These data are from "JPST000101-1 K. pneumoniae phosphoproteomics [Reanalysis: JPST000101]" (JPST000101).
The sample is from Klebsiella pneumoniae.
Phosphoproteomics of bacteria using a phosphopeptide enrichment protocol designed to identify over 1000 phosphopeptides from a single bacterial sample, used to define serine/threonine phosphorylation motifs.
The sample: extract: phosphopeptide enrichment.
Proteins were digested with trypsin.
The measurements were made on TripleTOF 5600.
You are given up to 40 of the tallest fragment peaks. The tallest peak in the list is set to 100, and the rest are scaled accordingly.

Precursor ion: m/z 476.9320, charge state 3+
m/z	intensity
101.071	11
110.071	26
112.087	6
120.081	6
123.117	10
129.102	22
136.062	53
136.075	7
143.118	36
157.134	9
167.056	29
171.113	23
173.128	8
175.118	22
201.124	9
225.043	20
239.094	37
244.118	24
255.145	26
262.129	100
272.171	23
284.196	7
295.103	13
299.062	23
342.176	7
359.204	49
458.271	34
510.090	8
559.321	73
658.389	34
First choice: VAIAGSGSQVTVSPR
Match probability: 0.99
Molecular formula: C60H105N19O21 | Theoretical neutral mass: 1427.7732 Da | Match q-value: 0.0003 | Protein: Outer membrane lipoprotein (slyB, A6T9Y9) | Residues: 132-146
Assigned peaks: {"101.07": "imm Q", "112.09": "imm R-NH3", "143.12": "a2", "171.11": "b2", "173.13": "internal-VT-CO", "175.12": "y1", "201.12": "internal-VT", "255.15": "y2-NH3", "272.17": "y2", "284.20": "b3", "342.18": "y3-NH3", "359.20": "y3", "458.27": "y4", "559.32": "y5", "658.39": "y6"}